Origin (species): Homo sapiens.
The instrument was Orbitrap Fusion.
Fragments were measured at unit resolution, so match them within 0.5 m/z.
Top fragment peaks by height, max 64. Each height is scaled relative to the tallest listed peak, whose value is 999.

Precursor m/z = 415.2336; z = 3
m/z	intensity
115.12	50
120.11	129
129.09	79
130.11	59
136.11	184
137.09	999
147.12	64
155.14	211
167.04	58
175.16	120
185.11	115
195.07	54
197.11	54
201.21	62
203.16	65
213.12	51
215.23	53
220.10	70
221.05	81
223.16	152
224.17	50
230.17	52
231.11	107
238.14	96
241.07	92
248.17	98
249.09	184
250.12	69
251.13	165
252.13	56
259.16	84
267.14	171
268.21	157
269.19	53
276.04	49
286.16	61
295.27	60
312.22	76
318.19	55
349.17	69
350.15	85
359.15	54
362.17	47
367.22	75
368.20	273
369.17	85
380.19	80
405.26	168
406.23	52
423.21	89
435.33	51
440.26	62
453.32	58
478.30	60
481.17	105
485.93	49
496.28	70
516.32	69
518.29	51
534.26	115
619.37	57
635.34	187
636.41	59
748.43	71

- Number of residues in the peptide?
  A total of 10 residues.

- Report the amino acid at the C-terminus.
  K (lysine).

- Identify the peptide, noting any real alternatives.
  TK[Label:13C(6)15N(2)]EELTEHIK[Label:13C(6)15N(2)] - 99%

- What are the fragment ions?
  * 137.09 = y1-H2O
* 155.14 = y1
* 635.34 = y5
* 249.09 = b4²⁺
* 405.26 = y3
* 251.13 = y2-NH3
* 268.21 = y2
* 534.26 = y4
* 238.14 = b2
* 350.15 = b3-NH3
* 221.05 = b2-NH3
* 367.22 = b3
* 748.43 = y6
* 496.28 = b4
* 220.10 = b2-H2O
* 516.32 = y4-H2O
* 349.17 = b3-H2O
* 636.41 = y5 isotope
* 318.19 = y5²⁺
* 406.23 = y3 isotope

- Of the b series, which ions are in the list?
  b2, b3 and b4.

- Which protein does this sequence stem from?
  cTAGE family member 15 (CTAGE15, A4D2H0), residues 348 to 357 (other genes whose proteins hold it: 6).

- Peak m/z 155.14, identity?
  The peak at m/z 155.14 is the ion y1, which here means the last residue (K), charge 1+.